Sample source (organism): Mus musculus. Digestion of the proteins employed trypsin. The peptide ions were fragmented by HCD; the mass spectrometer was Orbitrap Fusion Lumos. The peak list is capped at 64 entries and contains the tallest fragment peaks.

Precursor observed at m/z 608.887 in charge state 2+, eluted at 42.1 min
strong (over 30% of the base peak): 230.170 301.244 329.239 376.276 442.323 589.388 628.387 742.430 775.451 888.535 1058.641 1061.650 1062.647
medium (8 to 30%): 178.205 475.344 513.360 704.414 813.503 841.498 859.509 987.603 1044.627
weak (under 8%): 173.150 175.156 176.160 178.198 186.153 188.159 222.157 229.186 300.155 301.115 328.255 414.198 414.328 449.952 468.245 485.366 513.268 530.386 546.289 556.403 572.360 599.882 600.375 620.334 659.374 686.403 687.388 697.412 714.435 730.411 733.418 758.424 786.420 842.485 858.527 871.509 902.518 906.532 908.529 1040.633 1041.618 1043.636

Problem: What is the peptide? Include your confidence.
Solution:
* [+229.1629]-VIADNVK[+229.1629] [confident, 99%]

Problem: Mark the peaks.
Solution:
cleaved tag: 230.170
b1: 329.239
y3: 589.388
y6: 888.535
b4: 628.387
y5: 775.451
a1: 301.244
b5: 742.430
y1: 376.276
b2: 442.323
y4: 704.414
b6: 841.498
b3: 513.360
y2: 475.344
a6: 813.503
a2: 414.328
parent-NH3^2: 600.375
parent-H2O^2: 599.882
y3-NH3: 572.360
a5: 714.435
y6-NH3: 871.509
a3: 485.366
internal ADN: 301.115
y4-NH3: 687.388
y4-H2O: 686.403
internal IAD: 300.155
internal IADN: 414.198
y5-NH3: 758.424

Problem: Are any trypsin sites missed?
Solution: None.

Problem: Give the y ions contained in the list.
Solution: y1, y2, y3, y4, y5 and y6.

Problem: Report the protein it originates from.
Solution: Triosephosphate isomerase (Tpi1, P17751), residues 150 to 156.

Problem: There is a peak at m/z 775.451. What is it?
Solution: m/z 775.451 is assigned as y5, that is, the last 5 residues (ADNVK), charge 1+.